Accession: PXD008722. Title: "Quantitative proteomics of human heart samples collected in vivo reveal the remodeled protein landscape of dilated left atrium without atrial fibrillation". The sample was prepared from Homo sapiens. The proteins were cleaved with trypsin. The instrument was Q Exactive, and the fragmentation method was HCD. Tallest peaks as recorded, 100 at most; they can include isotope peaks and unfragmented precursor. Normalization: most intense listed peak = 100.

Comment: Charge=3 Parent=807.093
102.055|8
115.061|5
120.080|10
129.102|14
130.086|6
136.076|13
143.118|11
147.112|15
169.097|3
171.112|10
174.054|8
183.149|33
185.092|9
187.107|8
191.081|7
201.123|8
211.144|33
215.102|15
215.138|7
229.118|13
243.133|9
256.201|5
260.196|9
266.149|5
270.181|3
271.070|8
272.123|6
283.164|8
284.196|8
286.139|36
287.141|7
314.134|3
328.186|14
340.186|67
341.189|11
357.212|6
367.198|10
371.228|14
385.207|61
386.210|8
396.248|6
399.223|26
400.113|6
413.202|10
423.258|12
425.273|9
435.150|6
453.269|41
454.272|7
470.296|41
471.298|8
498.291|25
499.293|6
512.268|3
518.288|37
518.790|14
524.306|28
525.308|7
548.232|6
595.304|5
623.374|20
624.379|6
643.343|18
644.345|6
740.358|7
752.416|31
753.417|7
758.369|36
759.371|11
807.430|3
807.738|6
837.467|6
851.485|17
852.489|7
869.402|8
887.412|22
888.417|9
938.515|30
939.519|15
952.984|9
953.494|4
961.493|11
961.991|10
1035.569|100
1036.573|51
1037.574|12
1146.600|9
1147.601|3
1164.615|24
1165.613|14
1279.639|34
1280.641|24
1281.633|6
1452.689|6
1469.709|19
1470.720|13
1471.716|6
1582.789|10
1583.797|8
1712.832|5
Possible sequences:
* VDLGIPLELW[+3.9949]DEPSVEVTYLK	90%
Modifications: oxidation to kynurenine on W10
Matched intensity: 88%
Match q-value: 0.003
From protein: Protein canopy homolog 4 (CNPY4, Q8N129)
Location: 133-153
Observed mass: 2418.257 Da
Order not fixed by the main ion series: V1-D2, P6-E8
Fragment ions: Imm-E (102.055); y1-H2O (129.102); y1-NH3 (130.086); Imm-Y (136.076); internal-LG-CO (143.118); y1 (147.112); internal-LG (171.112); internal-IP-CO (183.149); internal-PS (185.092); a2 (187.107); internal-VT (201.123); internal-IP (211.144); b2 (215.102); internal-LE-CO (215.138); internal-DL (229.118); internal-LE (243.133); y2 (260.196); internal-LGI (284.196); internal-DLG (286.139); internal-DLG M+1 (287.141); internal-EPS (314.134); b3 (328.186); internal-PLE (340.186); internal-PLE M+1 (341.189); a4 (357.212); b4-H2O (367.198); b4 (385.207); b4 M+1 (386.210); internal-DLGI (399.223); internal-EPSV (413.202); y3 (423.258); internal-W[+3.9949]DE (435.150); internal-IPLE (453.269); internal-IPLE M+1 (454.272); a5 (470.296); a5 M+1 (471.298); b5 (498.291); b5 M+1 (499.293); internal-PSVEV (512.268); y9 2+ (518.288); y9 2+ M+1 (518.790); y4 (524.306); y4 M+1 (525.308); internal-ELW[+3.9949]D (548.232); y5 (623.374); y5 M+1 (624.379); internal-PLELW[+3.9949] (643.343); internal-PLELW[+3.9949] M+1 (644.345); y6 (752.416); y6 M+1 (753.417); internal-PLELW[+3.9949]D (758.369); internal-PLELW[+3.9949]D M+1 (759.371); b8 (837.467); y7 (851.485); y7 M+1 (852.489); y8 (938.515); y8 M+1 (939.519); y16-NH3 2+ (952.984); y16 2+ (961.493); y16 2+ M+1 (961.991); y9 (1035.569); y9 M+1 (1036.573); y9 M+2 (1037.574); y10-H2O (1146.600); y10-H2O M+1 (1147.601); y10 (1164.615); y10 M+1 (1165.613); y11 (1279.639); y11 M+1 (1280.641); y12-NH3 (1452.689); y12 (1469.709); y12 M+1 (1470.720); y12 M+2 (1471.716); y13 (1582.789); y13 M+1 (1583.797)